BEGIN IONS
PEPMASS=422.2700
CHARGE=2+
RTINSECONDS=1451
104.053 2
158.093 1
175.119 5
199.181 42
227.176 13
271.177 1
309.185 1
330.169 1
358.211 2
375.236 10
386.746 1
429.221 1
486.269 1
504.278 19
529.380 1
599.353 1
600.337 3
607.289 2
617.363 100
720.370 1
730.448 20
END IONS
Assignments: [(175.119, "y1"), (375.236, "y3"), (504.278, "y4"), (617.363, "y5"), (309.185, "y5^2"), (730.448, "y6"), (227.176, "b2"), (158.093, "y1-17"), (271.177, "y2-17"), (358.211, "y3-17"), (486.269, "y4-18"), (599.353, "y5-18"), (600.337, "y5-17"), (199.181, "a2"), (330.169, "internal LES")]
Rank 1: IILESIR
How sure: firm, 98%
Not ruled out: none
Chemical formula: C38H70N10O11
Monoisotopic mass: 842.5226 Da
Bonds covered: 5 of 6
Precursor neutral mass: 842.525 Da

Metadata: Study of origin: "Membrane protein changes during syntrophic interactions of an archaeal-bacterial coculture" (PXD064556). Species listed for the study: Nitratidesulfovibrio vulgaris str. Hildenborough and Methanococcus maripaludis S2. Experimental condition: treatment: monoculture; material: whole cells; medium: CCMA medium, anaerobic, 37 °C; time: stationary phase. Enzymatic digestion was performed using trypsin. Fragment spectra were generated by HCD and measured on Orbitrap Exploris 480.